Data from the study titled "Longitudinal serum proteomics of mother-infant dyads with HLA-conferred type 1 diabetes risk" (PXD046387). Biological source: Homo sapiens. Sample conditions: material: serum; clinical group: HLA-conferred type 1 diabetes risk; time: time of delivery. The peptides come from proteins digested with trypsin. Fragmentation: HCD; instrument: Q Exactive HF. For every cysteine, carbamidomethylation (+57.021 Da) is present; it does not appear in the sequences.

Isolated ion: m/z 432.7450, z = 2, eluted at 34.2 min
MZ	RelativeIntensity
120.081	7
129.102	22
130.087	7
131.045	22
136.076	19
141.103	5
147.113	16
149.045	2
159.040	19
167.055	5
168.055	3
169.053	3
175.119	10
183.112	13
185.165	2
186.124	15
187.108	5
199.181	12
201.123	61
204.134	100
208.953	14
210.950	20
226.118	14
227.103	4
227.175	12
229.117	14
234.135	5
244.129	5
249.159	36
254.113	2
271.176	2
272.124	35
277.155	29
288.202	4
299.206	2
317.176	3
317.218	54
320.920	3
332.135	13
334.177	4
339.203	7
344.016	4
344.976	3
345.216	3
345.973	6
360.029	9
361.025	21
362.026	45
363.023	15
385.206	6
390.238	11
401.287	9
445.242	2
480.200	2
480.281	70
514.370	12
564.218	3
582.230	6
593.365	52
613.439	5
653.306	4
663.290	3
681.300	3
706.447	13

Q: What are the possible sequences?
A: (carb)-DLLYIGK (prob. 90%)

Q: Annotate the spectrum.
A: 129.10 -> y1-H2O, 130.09 -> y1-NH3, 131.05 -> a1, 136.08 -> immonium Y, 147.11 -> y1, 159.04 -> b1, 186.12 -> y2-H2O, 187.11 -> y2-NH3, 199.18 -> int(LL-CO), 204.13 -> y2, 227.18 -> int(LL), 244.13 -> a2, 249.16 -> int(LY-CO), 254.11 -> b2-H2O, 272.12 -> b2, 277.16 -> int(LY), 299.21 -> y3-H2O, 317.22 -> y3, 334.18 -> int(YIG), 345.22 -> y6-NH3 2+, 385.21 -> b3, 390.24 -> int(LLY), 480.28 -> y4, 593.37 -> y5, 706.45 -> y6